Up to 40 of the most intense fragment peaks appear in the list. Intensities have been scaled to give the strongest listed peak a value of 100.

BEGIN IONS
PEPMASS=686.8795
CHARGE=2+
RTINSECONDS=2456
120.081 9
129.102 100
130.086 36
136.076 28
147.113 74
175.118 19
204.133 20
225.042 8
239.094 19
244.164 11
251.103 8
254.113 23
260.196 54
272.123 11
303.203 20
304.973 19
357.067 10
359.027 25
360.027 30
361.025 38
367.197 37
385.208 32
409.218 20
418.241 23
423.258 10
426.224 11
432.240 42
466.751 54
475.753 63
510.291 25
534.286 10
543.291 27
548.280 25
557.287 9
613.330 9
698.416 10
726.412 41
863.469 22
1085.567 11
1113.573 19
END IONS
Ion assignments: 129.102 (y1-18), 130.086 (y1-17), 136.076 (imm Y), 147.113 (y1), 251.103 (SY internal), 260.196 (y2), 423.258 (y3), 432.240 (b7^2), 466.751 (b8-18^2), 475.753 (b8^2), 510.291 (y4), 548.280 (b9-18^2), 557.287 (b9^2), 613.330 (b5), 698.416 (a6), 726.412 (b6), 863.469 (b7), 1085.567 (a9), 1113.573 (b9)
ID: IDREVLHSYLK
How sure: firm, 99%
Mods: none
Chemical formula: C62H101N17O18
Explained intensity: 60%
Backbone bonds with an ion: 6 of 10
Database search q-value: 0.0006
Species: Mus musculus
Observed mass: 1371.744 Da

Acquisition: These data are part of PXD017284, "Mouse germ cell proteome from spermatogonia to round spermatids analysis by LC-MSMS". Sampled organism(s): Mus musculus. Sample conditions: material: male germ cells; fraction: fraction 3. The digest was prepared with trypsin. The fragmentation method was HCD, and the measurements were made on Q Exactive HF.